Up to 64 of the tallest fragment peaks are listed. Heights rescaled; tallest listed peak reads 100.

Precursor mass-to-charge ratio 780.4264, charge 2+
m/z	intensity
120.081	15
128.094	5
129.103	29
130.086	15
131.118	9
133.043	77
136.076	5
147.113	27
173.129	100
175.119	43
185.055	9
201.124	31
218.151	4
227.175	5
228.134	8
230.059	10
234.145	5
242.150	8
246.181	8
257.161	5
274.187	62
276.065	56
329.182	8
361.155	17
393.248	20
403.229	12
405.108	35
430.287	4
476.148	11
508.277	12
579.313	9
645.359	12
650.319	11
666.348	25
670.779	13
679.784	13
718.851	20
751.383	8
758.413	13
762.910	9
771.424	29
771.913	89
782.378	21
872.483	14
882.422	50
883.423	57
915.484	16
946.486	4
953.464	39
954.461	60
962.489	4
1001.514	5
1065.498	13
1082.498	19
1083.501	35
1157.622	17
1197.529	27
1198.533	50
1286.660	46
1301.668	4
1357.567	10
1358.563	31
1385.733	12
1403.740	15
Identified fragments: 175.119 is y1+ +R | 274.187 is y2+ +V | 403.229 is y3+ +E | 645.359 is y5+ +LE | 962.489 is y8+ +TSE | 1403.740 is y12+ | 915.484 is b8+ | 1157.622 is b10+ +LE | 579.313 is b10++ | 1286.660 is b11+ +E | 1385.733 is b12+ +V | 257.161 is y2-NH3+ | 771.424 is p-H2O++ | 771.913 is p-NH3++ | 329.182 is internal-LQS
Assignment: RLQSLTSELEEVR (firm, 99%)
Modified residues: none | Error: +4.3 ppm | Explained intensity: 26% | Backbone bonds with an ion: 6 of 12 | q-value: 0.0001 | Source protein: Paramyosin (100114679, A0A7M7H8N9) | Residues: 606-618 | Taxon: Nasonia vitripennis | Residues whose order the peaks leave open: L2-L5, T6-E8, L9-E10
Likely also present: SLC[Carbamidomethyl]DEATDSADFVK [z=2] - 147.113 is y1+ | 201.124 is b2+ | 246.181 is y2+ | 361.155 is b3+ | 393.248 is y3+ | 508.277 is y4+ | 666.348 is y6+ | 882.422 is y8+ | 953.464 is y9+ | 1082.498 is y10+ | 1197.529 is y11+ | 1357.567 is y12+

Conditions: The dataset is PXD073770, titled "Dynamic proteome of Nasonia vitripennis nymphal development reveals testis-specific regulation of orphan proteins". In terms of species, the sample is from Nasonia vitripennis. The proteins underwent trypsin digestion. The spectra were recorded on Q Exactive HF.